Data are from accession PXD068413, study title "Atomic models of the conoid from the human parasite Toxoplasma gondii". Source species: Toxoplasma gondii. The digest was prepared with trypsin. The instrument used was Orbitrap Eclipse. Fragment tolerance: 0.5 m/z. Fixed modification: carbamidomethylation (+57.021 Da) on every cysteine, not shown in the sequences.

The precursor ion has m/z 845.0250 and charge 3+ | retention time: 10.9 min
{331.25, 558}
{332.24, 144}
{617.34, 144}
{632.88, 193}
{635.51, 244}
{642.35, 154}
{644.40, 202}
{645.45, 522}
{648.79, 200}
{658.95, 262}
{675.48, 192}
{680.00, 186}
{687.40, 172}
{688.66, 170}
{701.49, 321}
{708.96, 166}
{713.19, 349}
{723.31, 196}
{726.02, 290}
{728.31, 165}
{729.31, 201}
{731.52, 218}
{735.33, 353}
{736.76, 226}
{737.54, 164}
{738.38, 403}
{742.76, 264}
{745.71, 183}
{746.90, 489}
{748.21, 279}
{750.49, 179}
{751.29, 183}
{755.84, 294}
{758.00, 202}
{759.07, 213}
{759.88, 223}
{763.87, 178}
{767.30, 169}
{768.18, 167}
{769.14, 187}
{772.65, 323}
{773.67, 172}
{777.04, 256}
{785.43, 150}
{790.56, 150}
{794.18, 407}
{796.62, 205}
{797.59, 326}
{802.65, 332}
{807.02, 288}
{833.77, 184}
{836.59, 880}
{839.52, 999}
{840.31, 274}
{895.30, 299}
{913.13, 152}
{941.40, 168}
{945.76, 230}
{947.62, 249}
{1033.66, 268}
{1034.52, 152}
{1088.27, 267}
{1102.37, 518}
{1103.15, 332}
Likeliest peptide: DRCPDCHHADHANPHSSAHPSK
Assignment confidence: probable
Alternatives: none found
Modified residues: only the fixed ones
Elemental formula: C101H149N39O35S2
Mass error: +0.5 ppm
Intensity explained: 24%
Backbone bonds with an ion: 8 of 21
Protein's organism: Toxoplasma gondii
Precursor neutral mass: 2532.053 Da
Residues the ladder does not order: D1-D5, C6-H7, H8-D10, H11-A12, P14-H15, S16-A18, P20-K22
Peak assignments:
* 331.25 = y3
* 632.88 = b10^2
* 635.51 = y12^2
* 644.40 = b5
* 701.49 = b11^2 or y19^3
* 713.19 = y7
* 735.33 = b19^3
* 736.76 = b12^2
* 794.18 = b13^2
* 941.40 = b7
* 947.62 = y9
* 1033.66 = b18^2
* 1102.37 = b19^2